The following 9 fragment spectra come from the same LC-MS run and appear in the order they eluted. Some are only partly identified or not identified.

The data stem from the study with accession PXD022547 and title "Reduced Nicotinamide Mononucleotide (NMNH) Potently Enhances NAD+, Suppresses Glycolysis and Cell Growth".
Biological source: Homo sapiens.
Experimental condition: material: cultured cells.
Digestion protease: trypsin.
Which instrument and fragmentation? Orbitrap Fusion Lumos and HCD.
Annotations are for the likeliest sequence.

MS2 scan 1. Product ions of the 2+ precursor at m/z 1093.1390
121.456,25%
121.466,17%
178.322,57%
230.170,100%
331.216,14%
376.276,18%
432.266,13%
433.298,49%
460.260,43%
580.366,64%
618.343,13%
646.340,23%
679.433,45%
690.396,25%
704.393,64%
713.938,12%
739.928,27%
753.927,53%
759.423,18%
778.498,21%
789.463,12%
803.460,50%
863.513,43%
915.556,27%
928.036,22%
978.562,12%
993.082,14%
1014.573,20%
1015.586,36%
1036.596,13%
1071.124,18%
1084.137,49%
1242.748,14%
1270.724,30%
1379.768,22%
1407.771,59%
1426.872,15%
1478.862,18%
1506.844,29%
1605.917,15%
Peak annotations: 376.276 y1, 433.298 y2, 580.366 y3, 679.433 y4, 778.498 y5, 915.556 y6, 713.938 y9 2+, 863.513 y11 2+, 928.036 y12 2+, 331.216 b1, 460.260 b2, 646.340 b3, 759.423 b4, 1270.724 b7, 1407.771 b8, 704.393 b8 2+, 1506.844 b9, 753.927 b9 2+, 1605.917 b10, 803.460 b10 2+, 432.266 a2, 618.343 a3, 1084.137 p-H2O 2+, 230.170 tag ion
First choice: [TMT6plex]-TEWLD[Dehydrated]GK[TMT6plex]HVVFGK[TMT6plex]
Match probability: 0.90
Modified residues: a TMT 6/10/11-plex tag on the N-terminus, dehydration on D5, a TMT 6/10/11-plex tag on K7 and a TMT 6/10/11-plex tag on K13; Organism: Homo sapiens

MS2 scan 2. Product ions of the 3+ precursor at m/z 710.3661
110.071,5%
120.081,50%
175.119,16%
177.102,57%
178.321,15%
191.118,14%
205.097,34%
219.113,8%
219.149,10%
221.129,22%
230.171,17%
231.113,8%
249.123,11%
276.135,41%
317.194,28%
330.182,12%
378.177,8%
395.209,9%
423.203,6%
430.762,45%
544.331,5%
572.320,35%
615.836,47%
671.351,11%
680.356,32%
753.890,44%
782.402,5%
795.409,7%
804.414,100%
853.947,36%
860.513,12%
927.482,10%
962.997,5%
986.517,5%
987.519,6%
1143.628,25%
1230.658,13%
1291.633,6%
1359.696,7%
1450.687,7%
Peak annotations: 175.119 y1, 317.194 y3, 860.513 y6, 430.762 y6 2+, 1143.628 y9, 572.320 y9 2+, 1230.658 y10, 615.836 y10 2+, 1359.696 y11, 680.356 y11 2+, 753.890 y12 2+, 804.414 y13 2+, 853.947 y14 2+, 927.482 y15 2+, 962.997 y16 2+, 205.097 b2, 276.135 b3, 423.203 b4, 671.351 y11-H2O 2+, 795.409 y13-H2O 2+, 177.102 a2, 395.209 a4, 191.118 FA-CO internal, 219.113 FA internal, 221.129 TF-CO internal, 231.113 TF-H2O internal, 249.123 TF internal, 544.331 DAK[TMT6plex] internal, 120.081 F immonium, 230.171 tag ion
First choice: GFAFVTFESPADAK[TMT6plex]DAAR
Match probability: 0.99
Modified residues: a TMT 6/10/11-plex tag on K14

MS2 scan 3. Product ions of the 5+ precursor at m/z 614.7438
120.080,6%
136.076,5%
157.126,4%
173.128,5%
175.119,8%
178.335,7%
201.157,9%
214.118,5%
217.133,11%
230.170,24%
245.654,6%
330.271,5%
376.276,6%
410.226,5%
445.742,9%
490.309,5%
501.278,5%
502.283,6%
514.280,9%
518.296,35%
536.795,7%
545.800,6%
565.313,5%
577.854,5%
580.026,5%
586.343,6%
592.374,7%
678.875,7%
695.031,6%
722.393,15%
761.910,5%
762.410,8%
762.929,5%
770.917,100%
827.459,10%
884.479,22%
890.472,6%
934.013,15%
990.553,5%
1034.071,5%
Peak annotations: 175.119 y1, 514.280 y4, 565.313 y7 2+, 678.875 y9 2+, 722.393 y10 2+, 770.917 y11 2+, 827.459 y12 2+, 884.479 y13 2+, 934.013 y14 2+, 990.553 y15 2+, 1034.071 y16 2+, 518.296 b2, 762.410 b4, 410.226 b5 2+, 890.472 b6, 445.742 b6 2+, 502.283 b7 2+, 545.800 b8 2+, 761.910 y11-H2O 2+, 536.795 b8-H2O 2+, 330.271 a1, 214.118 VN internal, 120.080 F immonium, 230.170 tag ion
First choice: K[TMT6plex]C[Carbamidomethyl]PFGALSIVNLPSNLEK[TMT6plex]ETTHR
Match probability: 0.98
Modified residues: a TMT 6/10/11-plex tag on K1, carbamidomethylation on C2 and a TMT 6/10/11-plex tag on K18; Organism: Homo sapiens

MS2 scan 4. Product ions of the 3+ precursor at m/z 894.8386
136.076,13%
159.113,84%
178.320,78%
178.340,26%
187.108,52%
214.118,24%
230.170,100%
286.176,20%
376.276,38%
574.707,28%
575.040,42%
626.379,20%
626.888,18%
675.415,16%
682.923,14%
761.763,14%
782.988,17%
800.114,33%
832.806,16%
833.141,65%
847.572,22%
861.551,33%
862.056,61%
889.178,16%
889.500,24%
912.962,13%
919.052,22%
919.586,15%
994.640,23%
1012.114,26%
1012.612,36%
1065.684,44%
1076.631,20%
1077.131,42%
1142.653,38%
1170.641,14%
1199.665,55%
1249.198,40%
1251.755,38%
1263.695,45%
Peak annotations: 376.276 y1, 847.572 y3, 994.640 y4, 1065.684 y5, 1251.755 y6, 626.379 y6 2+, 682.923 y7 2+, 861.551 y8 2+, 919.052 y9 2+, 1012.114 y10 2+, 1076.631 y11 2+, 832.806 y14 3+, 187.108 b2, 286.176 b3, 159.113 a2, 889.178 p-NH3 3+, 230.170 tag ion, 862.056 y8 2+ iso1, 1012.612 y10 2+ iso1, 1077.131 y11 2+ iso1
First choice: SVVNMEWDK[TMT6plex]IWAFNK[TMT6plex]K[TMT6plex]
Match probability: 0.99
Modified residues: a TMT 6/10/11-plex tag on K9, a TMT 6/10/11-plex tag on K15 and a TMT 6/10/11-plex tag on K16; Organism: Homo sapiens

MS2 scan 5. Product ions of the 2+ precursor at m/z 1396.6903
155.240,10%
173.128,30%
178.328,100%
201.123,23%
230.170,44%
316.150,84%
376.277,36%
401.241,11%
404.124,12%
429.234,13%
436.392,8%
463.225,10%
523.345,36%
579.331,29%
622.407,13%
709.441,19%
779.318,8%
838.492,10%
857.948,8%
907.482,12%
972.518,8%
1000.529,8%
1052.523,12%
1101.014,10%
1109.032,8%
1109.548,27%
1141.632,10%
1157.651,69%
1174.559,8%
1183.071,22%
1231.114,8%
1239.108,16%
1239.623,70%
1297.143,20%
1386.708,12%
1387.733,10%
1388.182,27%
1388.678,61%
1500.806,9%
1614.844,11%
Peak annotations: 376.277 y1, 523.345 y2, 622.407 y3, 709.441 y4, 838.492 y5, 1157.651 y7, 1386.708 y9, 857.948 y12 2+, 907.482 y13 2+, 1109.032 y16 2+, 1239.108 y18 2+, 201.123 b2, 316.150 b3, 429.234 b4, 173.128 a2, 401.241 a4, 1388.182 p-NH3 2+, 404.124 NC[Carbamidomethyl]E internal, 230.170 tag ion, 1388.678 p-NH3 2+ iso1
First choice: SLDLFNC[Carbamidomethyl]EVTNLNDYRESVFK[TMT6plex]
Match probability: 0.99
Modified residues: carbamidomethylation on C7 and a TMT 6/10/11-plex tag on K21; Organism: Homo sapiens

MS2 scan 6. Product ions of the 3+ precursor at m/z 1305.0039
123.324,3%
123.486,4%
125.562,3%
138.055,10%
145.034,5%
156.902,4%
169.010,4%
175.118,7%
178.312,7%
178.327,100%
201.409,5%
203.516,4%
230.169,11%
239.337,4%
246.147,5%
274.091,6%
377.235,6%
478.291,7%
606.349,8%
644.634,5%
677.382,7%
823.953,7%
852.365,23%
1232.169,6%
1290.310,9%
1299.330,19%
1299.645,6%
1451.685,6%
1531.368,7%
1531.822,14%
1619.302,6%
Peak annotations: 175.118 y1, 852.365 y7, 377.235 b1, 478.291 b2, 606.349 b3, 677.382 b4, 823.953 b14 2+, 230.169 tag ion
First choice: [TMT6plex]-FTQAGSEVSALLGRIPSAVGYQPTLATDMGTMQER isolated at M+1
Match probability: 0.60
Alternatives: something else 0.40

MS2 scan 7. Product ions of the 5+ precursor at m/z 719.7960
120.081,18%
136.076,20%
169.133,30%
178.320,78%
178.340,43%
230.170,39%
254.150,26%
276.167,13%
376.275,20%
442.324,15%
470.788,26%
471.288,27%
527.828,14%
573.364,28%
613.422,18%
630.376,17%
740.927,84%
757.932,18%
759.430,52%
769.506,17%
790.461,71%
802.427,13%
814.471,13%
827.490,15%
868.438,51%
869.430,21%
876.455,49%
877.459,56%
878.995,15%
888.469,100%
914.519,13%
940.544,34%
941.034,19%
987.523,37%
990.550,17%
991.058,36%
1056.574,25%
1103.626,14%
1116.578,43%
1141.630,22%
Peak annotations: 868.438 y7, 740.927 y11 2+, 790.461 y12 2+, 940.544 y16 2+, 991.058 y17 2+, 1056.574 y18 2+, 1141.630 y20 2+, 442.324 b2, 573.364 b3, 630.376 b4, 759.430 b5, 888.469 b6, 987.523 b7, 1116.578 b8, 254.150 PVG internal, 613.422 VGVK[TMT6plex] internal, 120.081 F immonium, 230.170 tag ion
First choice: [TMT6plex]-VIMGEEVEPVGLMTGSGVVGVK[TMT6plex]VPQFSFSR isolated at M+1
Match probability: 0.90
Modified residues: a TMT 6/10/11-plex tag on the N-terminus and a TMT 6/10/11-plex tag on K22; Organism: Homo sapiens

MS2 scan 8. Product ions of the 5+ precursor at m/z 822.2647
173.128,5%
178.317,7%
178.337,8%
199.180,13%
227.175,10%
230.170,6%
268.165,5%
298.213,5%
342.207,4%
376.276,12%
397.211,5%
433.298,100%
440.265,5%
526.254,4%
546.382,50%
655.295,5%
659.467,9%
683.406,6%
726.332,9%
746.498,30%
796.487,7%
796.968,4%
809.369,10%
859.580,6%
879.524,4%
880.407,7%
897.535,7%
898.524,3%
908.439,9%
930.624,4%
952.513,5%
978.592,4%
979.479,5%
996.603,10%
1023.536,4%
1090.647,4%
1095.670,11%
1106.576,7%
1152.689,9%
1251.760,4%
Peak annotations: 376.276 y1, 433.298 y2, 546.382 y3, 659.467 y4, 746.498 y5, 859.580 y6, 930.624 y7, 1090.647 y8, 227.175 b2, 298.213 b3, 1023.536 b10, 1106.576 b11-H2O, 199.180 a2, 268.165 APV internal, 397.211 PVAE internal, 526.254 PVAEE internal, 655.295 PVAEEE internal, 683.406 PNNK[TMT6plex] internal, 796.487 PNNK[TMT6plex]I internal, 897.535 PNNK[TMT6plex]IT internal, 230.170 tag ion
First choice: LIAPVAEEEATVPNNK[TMT6plex]ITVVGVGQVGMAC[Carbamidomethyl]AISILGK[TMT6plex]
Match probability: 0.90
Modified residues: a TMT 6/10/11-plex tag on K16, carbamidomethylation on C29 and a TMT 6/10/11-plex tag on K36; Organism: Homo sapiens

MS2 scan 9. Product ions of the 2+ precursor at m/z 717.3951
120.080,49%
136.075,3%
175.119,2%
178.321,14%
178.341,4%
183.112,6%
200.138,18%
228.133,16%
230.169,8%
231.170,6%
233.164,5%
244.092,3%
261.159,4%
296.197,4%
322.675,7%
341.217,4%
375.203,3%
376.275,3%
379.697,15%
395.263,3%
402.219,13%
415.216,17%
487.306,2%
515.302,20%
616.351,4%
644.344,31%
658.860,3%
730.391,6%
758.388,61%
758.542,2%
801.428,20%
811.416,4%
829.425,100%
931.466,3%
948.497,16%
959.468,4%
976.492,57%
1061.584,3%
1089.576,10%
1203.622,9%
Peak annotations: 231.170 y2, 402.219 b2, 515.302 b3, 644.344 b4, 758.388 b5, 829.425 b6, 976.492 b7, 1089.576 b8, 1203.622 b9, 811.416 b6-H2O, 959.468 b7-NH3, 487.306 a3, 616.351 a4, 730.391 a5, 801.428 a6, 948.497 a7, 1061.584 a8, 200.138 LN-CO internal, 228.133 LN internal, 233.164 FL-CO internal, 244.092 EN internal, 261.159 FL internal, 341.217 LNL internal, 375.203 FLN internal, 120.080 F immonium, 230.169 tag ion
First choice: [TMT6plex]-GDLENAFLNLV
Match probability: 0.99
Modified residues: a TMT 6/10/11-plex tag on the N-terminus